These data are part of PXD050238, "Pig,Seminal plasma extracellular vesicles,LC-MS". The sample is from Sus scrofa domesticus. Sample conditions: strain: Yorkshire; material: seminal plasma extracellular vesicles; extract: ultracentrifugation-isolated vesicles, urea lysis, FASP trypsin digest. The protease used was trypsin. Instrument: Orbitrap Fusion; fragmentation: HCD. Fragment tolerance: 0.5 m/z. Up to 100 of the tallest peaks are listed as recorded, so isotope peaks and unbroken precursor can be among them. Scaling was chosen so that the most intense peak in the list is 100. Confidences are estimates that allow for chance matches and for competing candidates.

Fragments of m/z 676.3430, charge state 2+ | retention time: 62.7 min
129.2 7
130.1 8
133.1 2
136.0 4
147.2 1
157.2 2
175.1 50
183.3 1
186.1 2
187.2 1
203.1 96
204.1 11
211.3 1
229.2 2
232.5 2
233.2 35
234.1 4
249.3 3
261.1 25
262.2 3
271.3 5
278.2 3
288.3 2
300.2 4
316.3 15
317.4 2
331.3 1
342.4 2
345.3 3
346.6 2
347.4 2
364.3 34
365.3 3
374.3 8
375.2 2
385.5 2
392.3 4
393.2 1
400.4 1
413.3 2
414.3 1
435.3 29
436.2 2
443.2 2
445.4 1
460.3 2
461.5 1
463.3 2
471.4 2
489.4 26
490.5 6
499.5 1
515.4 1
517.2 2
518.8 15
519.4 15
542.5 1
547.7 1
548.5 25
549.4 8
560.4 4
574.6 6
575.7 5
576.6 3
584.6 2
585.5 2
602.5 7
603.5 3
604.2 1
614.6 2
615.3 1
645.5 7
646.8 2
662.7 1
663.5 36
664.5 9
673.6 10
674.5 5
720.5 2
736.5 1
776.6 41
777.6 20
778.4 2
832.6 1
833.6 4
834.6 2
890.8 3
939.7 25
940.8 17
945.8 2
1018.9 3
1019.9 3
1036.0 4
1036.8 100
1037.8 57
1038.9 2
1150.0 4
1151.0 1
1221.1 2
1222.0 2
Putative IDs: {"MAIPYLN(+0.98)LAC(+57.02)GK": "very high, 98%"}
Modifications: deamidation on N7 and carbamidomethylation on C10
Precursor error: +2.9 ppm
Explained intensity: 66%
Bond coverage: 8 of 11
Observed mass: 1350.671 Da
Order not shown by the fragments: M1-A2, C10-K12
Identified fragments: y1-H2O (129.2), a2 (175.1), b2 (203.1), a3 (288.3), b3 (316.3), y3 (364.3), y3 iso1 (365.3), b4 (413.3), y4 (435.3), y4 iso1 (436.2), y9(2+) (518.8), y5 (548.5), y5 iso1 (549.4), y6 (663.5), y6 iso1 (664.5), y7 (776.6), y7 iso1 (777.6), y8 (939.7), y8 iso1 (940.8), y9 (1036.8), y9 iso1 (1037.8)